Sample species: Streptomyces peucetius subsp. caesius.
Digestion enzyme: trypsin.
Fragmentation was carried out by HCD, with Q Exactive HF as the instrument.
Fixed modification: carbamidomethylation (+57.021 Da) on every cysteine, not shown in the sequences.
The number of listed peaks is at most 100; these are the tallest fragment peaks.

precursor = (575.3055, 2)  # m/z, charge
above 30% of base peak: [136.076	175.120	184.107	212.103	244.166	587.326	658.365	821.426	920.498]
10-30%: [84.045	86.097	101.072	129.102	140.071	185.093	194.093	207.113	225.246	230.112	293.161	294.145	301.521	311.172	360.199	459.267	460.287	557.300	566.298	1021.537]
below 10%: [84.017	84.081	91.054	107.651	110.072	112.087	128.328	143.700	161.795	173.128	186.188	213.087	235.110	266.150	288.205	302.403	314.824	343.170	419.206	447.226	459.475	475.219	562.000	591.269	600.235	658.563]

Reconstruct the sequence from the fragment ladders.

From precursor m/z 575.3055 and charge 2+, the neutral mass comes to 1148.596 Da.

y ions in order from the C-terminus, measured from water plus a proton (19.018):
y1 175.120: +156.102 = R
y3 360.199: +185.079 = tentatively A + N, or G + Q, order unknown
y4 459.267: +99.068 = V
y5 587.326: +128.059 = Q
y6 658.365: +71.039 = A
y7 821.426: +163.061 = Y
y8 920.498: +99.072 = V
y9 1021.537: +101.039 = T
What remains between the final y ion and the whole peptide (MH+)? 128.07 = Q

Result: QTVYAQV[185.079 Da]R, incomplete where a mass is shown.

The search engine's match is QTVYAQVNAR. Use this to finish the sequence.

185.079 Da is NA, whose residues add up to 185.080.
Its calculated mass is 1148.594 Da, and the precursor gives 1148.596.

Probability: 0.99
Assignments:
| m/z | ion |
|---|---|
| 84.045 | Imm-Q-NH3 |
| 101.072 | a1 |
| 112.087 | Imm-R-NH3 |
| 136.076 | Imm-Y |
| 175.120 | y1 |
| 207.113 | int(YA-CO) |
| 212.103 | b2-H2O |
| 213.087 | b2-NH3 |
| 230.112 | b2 |
| 235.110 | int(YA) |
| 311.172 | b3-H2O |
| 343.170 | y3-NH3 |
| 360.199 | y3 |
| 459.267 | y4 |
| 475.219 | b4-NH3 |
| 566.298 | parent-H2O 2+ |
| 587.326 | y5 |
| 658.365 | y6 |
| 821.426 | y7 |
| 920.498 | y8 |
| 1021.537 | y9 |